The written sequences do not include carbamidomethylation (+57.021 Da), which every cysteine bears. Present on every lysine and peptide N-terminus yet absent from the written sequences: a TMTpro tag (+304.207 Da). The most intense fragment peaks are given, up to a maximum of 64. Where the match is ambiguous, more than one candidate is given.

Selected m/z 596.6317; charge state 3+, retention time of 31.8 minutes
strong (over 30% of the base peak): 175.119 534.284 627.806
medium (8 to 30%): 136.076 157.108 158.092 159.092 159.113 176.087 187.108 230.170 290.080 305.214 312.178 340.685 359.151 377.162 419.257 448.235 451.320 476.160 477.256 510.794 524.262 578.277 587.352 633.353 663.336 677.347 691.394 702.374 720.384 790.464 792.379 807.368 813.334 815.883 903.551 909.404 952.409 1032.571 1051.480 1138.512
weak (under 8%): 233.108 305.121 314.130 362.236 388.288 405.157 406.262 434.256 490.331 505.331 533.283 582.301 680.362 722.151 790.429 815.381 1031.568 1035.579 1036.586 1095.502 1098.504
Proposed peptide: GGDVSVCEWYRR
Confidence in the match: secure
Precursor mass error: -0.7 ppm
Bonds covered: 7 of 11
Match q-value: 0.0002
Measured neutral mass: 1786.873 Da
Order taken from the database: V6-E8, W9-R11
Interpreted peaks: 136.076: Imm-Y, 157.108: y1-H2O, 158.092: y1-NH3, 159.092: Imm-W, 159.113: int. VS-CO, 175.119: y1, 187.108: int. VS, 290.080: int. CE, 305.214: whole tag, 340.685: y4 2+, 362.236: b1, 419.257: b2, 476.160: int. CEW, 477.256: y3-NH3, 534.284: b3, 578.277: y8 2+, 627.806: y9 2+, 633.353: b4, 663.336: y4-NH3, 680.362: y4, 702.374: b5-H2O, 720.384: b5, 792.379: y5-NH3, 952.409: y6-NH3, 1051.480: y7-NH3, 1138.512: y8-NH3

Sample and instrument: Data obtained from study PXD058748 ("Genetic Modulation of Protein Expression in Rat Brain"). organism=Rattus norvegicus. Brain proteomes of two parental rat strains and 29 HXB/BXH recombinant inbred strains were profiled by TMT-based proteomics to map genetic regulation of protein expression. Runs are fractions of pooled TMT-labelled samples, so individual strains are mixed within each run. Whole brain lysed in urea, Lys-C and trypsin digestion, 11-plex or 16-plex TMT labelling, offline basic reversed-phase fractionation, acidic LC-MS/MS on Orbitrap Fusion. Sample conditions: material: whole brain. Digestion protease: trypsin. MS/MS on Orbitrap Fusion, fragmentation by HCD.